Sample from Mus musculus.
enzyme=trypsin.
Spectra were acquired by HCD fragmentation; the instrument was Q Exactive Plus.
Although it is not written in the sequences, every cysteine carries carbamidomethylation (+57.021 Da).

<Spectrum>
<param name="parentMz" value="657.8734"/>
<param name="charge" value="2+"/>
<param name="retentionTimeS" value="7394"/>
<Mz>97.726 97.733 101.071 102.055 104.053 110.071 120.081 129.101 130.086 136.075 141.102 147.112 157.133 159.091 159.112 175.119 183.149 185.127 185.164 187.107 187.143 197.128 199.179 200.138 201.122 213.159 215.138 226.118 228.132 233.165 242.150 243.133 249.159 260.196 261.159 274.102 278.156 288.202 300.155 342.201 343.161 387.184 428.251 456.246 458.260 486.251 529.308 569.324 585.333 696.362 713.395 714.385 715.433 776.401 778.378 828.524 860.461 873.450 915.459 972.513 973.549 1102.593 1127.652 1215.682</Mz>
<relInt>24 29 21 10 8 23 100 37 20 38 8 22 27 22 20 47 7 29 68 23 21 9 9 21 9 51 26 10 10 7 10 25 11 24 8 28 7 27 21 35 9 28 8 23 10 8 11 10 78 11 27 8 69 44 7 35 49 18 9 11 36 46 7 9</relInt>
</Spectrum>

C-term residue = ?
The residue is arginine (R).

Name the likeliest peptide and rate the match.
1. VLELFQPAELR	0.99

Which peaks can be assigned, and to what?
101.07 imm Q, 102.06 imm E, 120.08 imm F, 175.12 y1, 185.16 a2, 213.16 b2, 288.20 y2, 342.20 b3, 585.33 y5, 696.36 y6-NH3, 713.40 y6, 860.46 y7, 973.55 y8, 1102.59 y9, 1215.68 y10

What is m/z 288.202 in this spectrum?
m/z 288.202 represents y2, namely the last 2 residues (LR), charge 1+.